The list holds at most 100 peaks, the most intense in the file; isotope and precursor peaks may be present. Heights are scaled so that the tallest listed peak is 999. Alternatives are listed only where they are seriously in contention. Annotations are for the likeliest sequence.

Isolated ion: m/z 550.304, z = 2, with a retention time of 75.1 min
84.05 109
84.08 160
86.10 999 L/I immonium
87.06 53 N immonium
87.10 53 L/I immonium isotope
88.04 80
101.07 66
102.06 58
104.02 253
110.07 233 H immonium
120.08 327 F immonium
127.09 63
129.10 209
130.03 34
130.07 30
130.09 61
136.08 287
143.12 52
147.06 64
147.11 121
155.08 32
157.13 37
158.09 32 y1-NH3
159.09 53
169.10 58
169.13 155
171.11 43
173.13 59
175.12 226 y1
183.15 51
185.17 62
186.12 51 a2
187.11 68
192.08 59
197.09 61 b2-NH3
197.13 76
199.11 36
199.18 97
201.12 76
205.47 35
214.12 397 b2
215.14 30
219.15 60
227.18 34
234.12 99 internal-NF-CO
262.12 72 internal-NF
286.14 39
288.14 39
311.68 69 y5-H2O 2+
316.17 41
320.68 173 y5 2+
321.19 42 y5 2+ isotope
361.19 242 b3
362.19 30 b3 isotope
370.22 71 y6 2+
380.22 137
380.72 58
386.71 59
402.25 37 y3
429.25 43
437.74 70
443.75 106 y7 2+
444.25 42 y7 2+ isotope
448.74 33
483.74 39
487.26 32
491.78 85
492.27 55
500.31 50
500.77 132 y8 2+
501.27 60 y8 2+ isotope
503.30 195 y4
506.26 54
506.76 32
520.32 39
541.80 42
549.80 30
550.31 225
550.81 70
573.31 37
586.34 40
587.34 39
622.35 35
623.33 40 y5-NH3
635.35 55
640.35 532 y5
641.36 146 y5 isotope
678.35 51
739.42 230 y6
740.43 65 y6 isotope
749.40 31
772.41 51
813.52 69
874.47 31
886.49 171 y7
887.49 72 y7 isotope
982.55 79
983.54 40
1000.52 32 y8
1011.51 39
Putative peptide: VNFVHTNLR
P(correct): 0.99
Other candidates: none
Molecular formula: C49H78N16O13
Matched intensity: 52%
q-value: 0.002
Cleavage: one end was not made by the enzyme
Order taken from the database: N7-L8

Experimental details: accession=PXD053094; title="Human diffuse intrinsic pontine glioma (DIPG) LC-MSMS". The biological material was derived from Homo sapiens. Whole-cell lysates of DIPG cells immunoprecipitated with anti-Flag affinity gel, eluates run on SDS-PAGE, Coomassie-stained bands excised, in-gel digested and analysed by LC-MS/MS on a Q Exactive HF; database search against human UniProt at 1% FDR. Conditions of this sample: material: anti-Flag immunoprecipitate from whole-cell lysate; extract: Flag affinity pull-down, SDS-PAGE gel bands. enzyme=trypsin. Recorded with HCD fragmentation (instrument: Q Exactive HF).